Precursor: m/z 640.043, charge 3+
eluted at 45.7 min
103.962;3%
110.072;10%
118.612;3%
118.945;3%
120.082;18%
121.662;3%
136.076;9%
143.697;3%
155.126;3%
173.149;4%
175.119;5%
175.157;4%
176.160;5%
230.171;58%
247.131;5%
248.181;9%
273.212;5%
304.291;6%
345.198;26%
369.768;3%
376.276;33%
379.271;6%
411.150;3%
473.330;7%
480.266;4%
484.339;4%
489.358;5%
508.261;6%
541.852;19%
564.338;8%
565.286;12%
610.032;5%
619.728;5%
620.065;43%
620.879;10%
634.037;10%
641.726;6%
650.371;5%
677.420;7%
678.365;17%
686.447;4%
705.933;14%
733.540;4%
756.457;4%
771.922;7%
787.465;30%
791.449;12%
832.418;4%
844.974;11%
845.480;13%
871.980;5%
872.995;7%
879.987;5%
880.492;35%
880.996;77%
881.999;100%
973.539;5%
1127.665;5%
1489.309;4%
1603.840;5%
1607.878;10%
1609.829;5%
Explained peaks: {"y1": 376.276, "y2": 733.540, "y5": 1127.665, "y5 2+": 564.338, "y6 2+": 620.879, "y7 2+": 677.420, "y8 2+": 705.933, "y9 2+": 787.465, "b1": 345.198, "b2": 508.261, "b3": 565.286, "b4": 678.365, "b5": 791.449, "b9 2+": 771.922, "a2": 480.266, "a4": 650.371, "p-H2O 3+": 634.037, "imm F": 120.082, "imm Y": 136.076, "cleaved tag": 230.171}
Best candidate: [TMT6plex]-N[Deamidated]YGLLSC[Carbamidomethyl]FK[TMT6plex]K[TMT6plex]
Confidence: 99%
Other contenders: none
Theoretical neutral mass: 1917.1002 Da
Backbone bonds with an ion: 7 of 9
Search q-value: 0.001
Source protein: Somatotropin (Gh1, P01244)
Taxon: Rattus norvegicus
Order not fixed by the main ion series: S6-F8

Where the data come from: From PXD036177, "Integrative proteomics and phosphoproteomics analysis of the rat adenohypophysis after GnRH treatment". Sample origin: Rattus norvegicus. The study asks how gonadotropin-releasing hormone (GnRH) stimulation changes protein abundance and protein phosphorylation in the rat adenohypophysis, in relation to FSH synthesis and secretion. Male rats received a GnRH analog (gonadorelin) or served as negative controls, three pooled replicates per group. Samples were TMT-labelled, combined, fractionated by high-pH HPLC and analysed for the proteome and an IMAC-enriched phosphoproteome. Recorded for this sample: material: adenohypophysis; multiplexed conditions: negative control and GnRH (gonadorelin) treated. Enzyme: trypsin. Data were collected with HCD fragmentation on Q Exactive HF.